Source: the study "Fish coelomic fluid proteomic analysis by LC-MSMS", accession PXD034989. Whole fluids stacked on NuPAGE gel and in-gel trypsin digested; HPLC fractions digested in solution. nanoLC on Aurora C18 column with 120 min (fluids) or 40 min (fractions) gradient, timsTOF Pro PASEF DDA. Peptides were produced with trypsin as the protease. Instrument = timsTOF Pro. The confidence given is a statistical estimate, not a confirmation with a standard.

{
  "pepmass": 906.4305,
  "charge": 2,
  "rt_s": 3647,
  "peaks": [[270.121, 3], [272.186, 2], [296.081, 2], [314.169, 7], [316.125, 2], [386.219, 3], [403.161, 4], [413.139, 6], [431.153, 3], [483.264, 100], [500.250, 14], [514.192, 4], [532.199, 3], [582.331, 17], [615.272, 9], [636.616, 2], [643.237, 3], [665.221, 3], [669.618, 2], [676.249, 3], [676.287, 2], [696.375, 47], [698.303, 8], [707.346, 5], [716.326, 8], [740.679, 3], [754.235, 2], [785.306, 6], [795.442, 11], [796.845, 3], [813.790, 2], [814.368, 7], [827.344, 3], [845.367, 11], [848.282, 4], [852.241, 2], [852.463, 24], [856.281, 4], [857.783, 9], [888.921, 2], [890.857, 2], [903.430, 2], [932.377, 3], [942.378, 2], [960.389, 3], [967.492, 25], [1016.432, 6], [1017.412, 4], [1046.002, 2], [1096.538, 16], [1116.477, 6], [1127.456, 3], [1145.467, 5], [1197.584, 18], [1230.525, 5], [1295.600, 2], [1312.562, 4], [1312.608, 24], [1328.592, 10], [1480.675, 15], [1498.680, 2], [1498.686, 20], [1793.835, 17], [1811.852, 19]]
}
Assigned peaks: 314.169 = b3; 386.219 = y3; 403.161 = int. WDT; 431.153 = int. EWD; 483.264 = y4; 500.250 = b4; 532.199 = int. EWDT; 582.331 = y5; 615.272 = b5; 696.375 = y6; 698.303 = b6-18; 716.326 = b6; 795.442 = y7; 814.368 = y14^2+; 827.344 = b7-18; 845.367 = b7; 852.463 = y8; 942.378 = b8-18; 960.389 = b8; 967.492 = y9; 1017.412 = b9; 1096.538 = y10; 1116.477 = b10; 1197.584 = y11; 1230.525 = b11; 1295.600 = y12-17; 1312.562 = b12-17; 1312.608 = y12; 1480.675 = y13-18; 1498.686 = y13; 1811.852 = precursor
Top hit: AIEWDTEDGVNVPNPR [0.99]
Modified residues: none; Chemical formula: C78H118N22O28; Monoisotopic mass: 1810.8486 Da; Explained intensity: 77%; Bonds covered: 12 of 15; Protein: Uncharacterized protein LOC113100124 (LOC113100124, A0A6P6PJB4); Observed mass: 1810.846 Da